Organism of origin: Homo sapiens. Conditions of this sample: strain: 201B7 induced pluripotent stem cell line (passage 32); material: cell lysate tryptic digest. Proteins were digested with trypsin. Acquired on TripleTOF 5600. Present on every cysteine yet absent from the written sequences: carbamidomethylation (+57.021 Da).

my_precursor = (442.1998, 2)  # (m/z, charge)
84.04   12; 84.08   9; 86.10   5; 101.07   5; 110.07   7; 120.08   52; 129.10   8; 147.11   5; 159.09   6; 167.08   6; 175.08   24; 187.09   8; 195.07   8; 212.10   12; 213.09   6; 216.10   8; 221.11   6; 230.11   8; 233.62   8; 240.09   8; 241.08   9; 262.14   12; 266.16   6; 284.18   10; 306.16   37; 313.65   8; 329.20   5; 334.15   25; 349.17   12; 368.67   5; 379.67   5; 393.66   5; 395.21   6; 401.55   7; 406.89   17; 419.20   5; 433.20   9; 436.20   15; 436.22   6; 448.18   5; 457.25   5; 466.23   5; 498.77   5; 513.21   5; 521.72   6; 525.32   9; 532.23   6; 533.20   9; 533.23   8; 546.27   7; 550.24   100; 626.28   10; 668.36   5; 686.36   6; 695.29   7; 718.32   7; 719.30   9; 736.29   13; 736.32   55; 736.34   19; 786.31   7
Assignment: FWNSSDK
Assignment confidence: almost certain
Also possible: none close
Modifications: none | Chemical formula: C40H54N10O13 | Error: -2.4 ppm | Intensity explained: 51% | Bond coverage: 6 of 6 | Species: Homo sapiens | Neutral mass: 882.385 Da | Stretches of unproven order: none
Labelled peaks: 120.08 [imm F], 129.10 [y1-H2O], 147.11 [y1], 159.09 [imm W], 262.14 [y2], 306.16 [a2], 334.15 [b2], 349.17 [y3], 368.67 [y6(2+)], 433.20 [parent-H2O(2+)], 436.20 [y4], 532.23 [y5-H2O], 533.23 [y5-NH3], 550.24 [y5], 718.32 [y6-H2O], 719.30 [y6-NH3], 736.32 [y6]